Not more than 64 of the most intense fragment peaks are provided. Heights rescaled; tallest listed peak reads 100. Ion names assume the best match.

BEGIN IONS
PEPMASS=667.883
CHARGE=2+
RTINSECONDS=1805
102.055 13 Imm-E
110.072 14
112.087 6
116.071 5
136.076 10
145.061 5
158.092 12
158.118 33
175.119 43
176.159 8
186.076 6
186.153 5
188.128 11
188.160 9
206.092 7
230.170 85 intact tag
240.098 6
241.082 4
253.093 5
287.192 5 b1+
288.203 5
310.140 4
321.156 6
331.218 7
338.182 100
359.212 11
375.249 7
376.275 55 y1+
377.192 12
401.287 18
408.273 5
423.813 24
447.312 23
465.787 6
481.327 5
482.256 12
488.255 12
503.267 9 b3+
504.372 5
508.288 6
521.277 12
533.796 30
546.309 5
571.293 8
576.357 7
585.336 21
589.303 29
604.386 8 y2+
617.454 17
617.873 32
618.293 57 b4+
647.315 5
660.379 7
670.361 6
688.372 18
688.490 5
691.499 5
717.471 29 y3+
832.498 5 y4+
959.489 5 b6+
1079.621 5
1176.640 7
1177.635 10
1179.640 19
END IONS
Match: [TMT6plex]-GSEDLK[Succinyl]K[TMT6plex]
Conf.: 0.90
Alternative assignments: none in contention
Modified residues: a TMT 6/10/11-plex tag on the N-terminus, succinylation on K6 and a TMT 6/10/11-plex tag on K7
Elemental formula: C52[13C]8H101N11[15N]2O20
Calculated mass: 1333.7495 Da
Matched intensity: 28%
Bonds covered: 5 of 6
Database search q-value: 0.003
Source protein: Myoglobin (Mb, P04247)
Residues: 58-64
Protein's organism: Mus musculus
Residues whose order the peaks leave open: S2-E3

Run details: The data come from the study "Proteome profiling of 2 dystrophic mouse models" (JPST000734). The sample originates from Mus musculus. The sample: strain: C57BL/6 background; material: tibialis anterior muscle; health: mixed: healthy and Duchenne muscular dystrophy models; time: 16 weeks of age; multiplexed genotypes: wild type, mdx, mdx52 (3 mice each); fraction: IEF fraction 19. The sample was digested using trypsin. The spectra come from Q Exactive, and fragmentation was by HCD.